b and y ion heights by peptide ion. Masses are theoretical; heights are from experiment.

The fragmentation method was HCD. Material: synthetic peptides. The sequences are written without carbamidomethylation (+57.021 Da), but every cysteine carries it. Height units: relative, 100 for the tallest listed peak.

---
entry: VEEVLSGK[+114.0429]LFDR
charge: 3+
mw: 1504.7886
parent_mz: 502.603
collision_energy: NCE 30
moz: [175.119,219.111,229.118,290.146,358.161,396.722,425.233,437.214,457.229,468.749,525.291,550.298,570.313,574.825,639.346,666.346,703.867,792.436,849.458,936.490,956.505,1049.574,1148.642]
rel: [23.0,2.0,81.0,16.0,42.0,6.0,13.0,52.0,10.0,30.0,37.0,63.0,3.0,10.0,13.0,4.0,10.0,13.0,51.0,100.0,2.0,44.0,7.0]
ann: ["y1+","y3++","b2+","y2+","b3+","y5++","y6++","y3+","b4+","y7++","y8++","y4+","b5+","y9++","y10++","b11++","y11++","y5+","y6+","y7+","b8+","y8+","y9+"]

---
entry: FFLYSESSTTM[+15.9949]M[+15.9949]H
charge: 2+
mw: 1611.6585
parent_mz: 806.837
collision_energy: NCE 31
moz: [156.077,295.144,303.112,408.228,450.148,551.195,652.243,739.275,826.307,955.350,1042.382,1205.445,1318.529]
rel: [29.0,100.0,8.0,25.0,5.0,9.0,7.0,12.0,17.0,5.0,28.0,16.0,7.0]
ann: ["y1+","b2+","y2+","b3+","y3+","y4+","y5+","y6+","y7+","y8+","y9+","y10+","y11+"]

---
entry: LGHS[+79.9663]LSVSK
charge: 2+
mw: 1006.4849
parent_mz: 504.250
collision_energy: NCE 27
moz: [147.113,171.113,234.145,308.172,333.213,419.197,420.245,447.708,475.170,533.329,588.254,675.286,700.328,774.355,837.387,861.387,894.408]
rel: [17.0,3.0,32.0,15.0,7.0,100.0,12.0,62.0,3.0,7.0,2.0,5.0,14.0,7.0,2.0,4.0,6.0]
ann: ["y1+","b2+","y2+","b3+","y3+","y7++","y4+","y8++","b4+","y5+","b5+","b6+","y6+","b7+","y7+","b8+","y8+"]

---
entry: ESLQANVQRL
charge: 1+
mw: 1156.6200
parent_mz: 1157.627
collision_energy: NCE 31
moz: [416.262,458.225,515.330,643.305,742.373,1026.533,1028.585]
rel: [21.0,30.0,21.0,31.0,25.0,80.0,100.0]
ann: ["y3+","b4+","y4+","b6+","b7+","b9+","y9+"]

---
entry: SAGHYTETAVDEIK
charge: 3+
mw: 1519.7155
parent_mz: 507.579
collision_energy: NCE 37
moz: [147.113,159.076,260.197,353.157,389.239,504.266,516.220,603.335,617.268,674.372,746.310,775.420,847.358,918.395]
rel: [74.0,31.0,83.0,54.0,28.0,100.0,50.0,98.0,35.0,58.0,35.0,38.0,12.0,15.0]
ann: ["y1+","b2+","y2+","b4+","y3+","y4+","b5+","y5+","b6+","y6+","b7+","y7+","b8+","b9+"]

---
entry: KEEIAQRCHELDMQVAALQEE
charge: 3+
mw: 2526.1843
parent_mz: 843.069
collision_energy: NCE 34
moz: [148.060,258.145,277.103,405.162,500.271,571.309,576.783,641.304,697.846,699.367,755.359,756.854,820.880,855.468,884.909,934.443,969.962,1005.480,1015.499,1062.022,1126.052,1152.558,1281.600]
rel: [50.0,4.0,14.0,8.0,3.0,3.0,5.0,18.0,13.0,2.0,57.0,6.0,40.0,2.0,100.0,36.0,38.0,36.0,2.0,7.0,2.0,3.0,3.0]
ann: ["y1+","b2+","y2+","y3+","b4+","b5+","b9++","b10++","b11++","b6+","b12++","y13++","b13++","b7+","b14++","b15++","b16++","b17++","b8+","b18++","b19++","b9+","b10+"]

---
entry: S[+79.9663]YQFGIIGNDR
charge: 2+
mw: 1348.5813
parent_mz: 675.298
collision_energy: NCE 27
moz: [175.119,290.146,331.069,404.189,446.238,459.128,461.210,510.267,574.294,606.196,663.217,687.378,744.400,776.302,891.468,1019.527]
rel: [6.0,2.0,3.0,3.0,2.0,19.0,41.0,4.0,55.0,3.0,2.0,13.0,66.0,2.0,100.0,8.0]
ann: ["y1+","y2+","b2+","y3+","y8++","b3+","y4+","y9++","y5+","b4+","b5+","y6+","y7+","b6+","y8+","y9+"]

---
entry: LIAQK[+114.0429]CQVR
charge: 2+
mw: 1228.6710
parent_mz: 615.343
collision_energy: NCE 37
moz: [175.119,227.175,274.187,298.213,402.246,402.711,466.740,502.259,562.277,804.414,932.473,1003.510,1116.594]
rel: [16.0,19.0,6.0,2.0,8.0,2.0,2.0,5.0,32.0,38.0,25.0,100.0,4.0]
ann: ["y1+","b2+","y2+","b3+","y3+","y5++","y6++","y7++","y4+","y5+","y6+","y7+","y8+"]

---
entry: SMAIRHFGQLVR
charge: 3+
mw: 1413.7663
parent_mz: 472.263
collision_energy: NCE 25
moz: [175.119,219.080,290.117,348.684,360.214,387.271,422.218,450.729,506.794,514.758,515.330,559.302,563.336,571.300,572.352,598.854,664.374,696.361,719.420]
rel: [2.0,8.0,3.0,3.0,2.0,2.0,2.0,2.0,6.0,2.0,2.0,2.0,14.0,1.0,9.0,100.0,7.0,6.0,3.0]
ann: ["y1+","b2+","b3+","b6++","y6++","y3+","b7++","b8++","y8++","b9++","y4+","b5+","y9++","b10++","y5+","y10++","y11++","b6+","y6+"]

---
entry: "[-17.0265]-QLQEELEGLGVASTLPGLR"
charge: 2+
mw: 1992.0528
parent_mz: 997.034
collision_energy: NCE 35
moz: [175.119,225.123,288.203,345.224,353.182,442.277,482.225,555.361,611.267,656.409,724.351,743.441,814.478,853.394,910.415,913.547,970.568,1023.499,1080.521,1083.652,1140.674,1269.716,1382.800,1511.843]
rel: [16.0,8.0,13.0,4.0,74.0,100.0,60.0,17.0,85.0,10.0,35.0,30.0,53.0,13.0,19.0,17.0,87.0,5.0,4.0,12.0,49.0,27.0,10.0,2.0]
ann: ["y1+","b2+","y2+","y3+","b3+","y4+","b4+","y5+","b5+","y6+","b6+","y7+","y8+","b7+","b8+","y9+","y10+","b9+","b10+","y11+","y12+","y13+","y14+","y15+"]